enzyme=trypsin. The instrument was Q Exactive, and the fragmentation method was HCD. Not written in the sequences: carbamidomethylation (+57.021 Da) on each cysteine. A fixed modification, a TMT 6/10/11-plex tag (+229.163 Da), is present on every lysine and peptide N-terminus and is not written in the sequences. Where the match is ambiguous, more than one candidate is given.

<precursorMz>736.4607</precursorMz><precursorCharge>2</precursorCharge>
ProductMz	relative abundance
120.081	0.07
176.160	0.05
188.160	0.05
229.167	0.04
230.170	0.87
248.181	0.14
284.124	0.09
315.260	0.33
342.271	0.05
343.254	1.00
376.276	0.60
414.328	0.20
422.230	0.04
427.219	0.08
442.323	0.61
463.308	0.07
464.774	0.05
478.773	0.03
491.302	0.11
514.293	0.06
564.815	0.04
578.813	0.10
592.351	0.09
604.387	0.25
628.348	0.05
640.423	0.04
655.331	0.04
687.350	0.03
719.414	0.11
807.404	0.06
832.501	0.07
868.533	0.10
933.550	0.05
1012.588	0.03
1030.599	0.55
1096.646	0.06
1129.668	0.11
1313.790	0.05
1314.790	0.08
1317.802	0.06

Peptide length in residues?
The peptide has 9 residues.

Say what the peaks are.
{"y1": 376.276, "y2": 491.302, "y3": 604.387, "y4": 719.414, "y5": 832.501, "y6": 933.550, "y7": 1030.599, "y8": 1129.668, "b1": 343.254, "b2": 442.323, "b4": 640.423, "b6": 868.533, "b8": 1096.646, "y7-H2O": 1012.588, "a1": 315.260, "a2": 414.328, "internal PTLD": 427.219, "internal PTLDLD": 655.331, "whole tag": 230.170}

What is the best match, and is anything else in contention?
LVPTLDLDK, probability 99%

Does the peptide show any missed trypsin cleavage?
No site was missed.

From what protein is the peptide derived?
Ubiquitin-like modifier-activating enzyme ATG7 (ATG7, O95352), residues 344 to 352.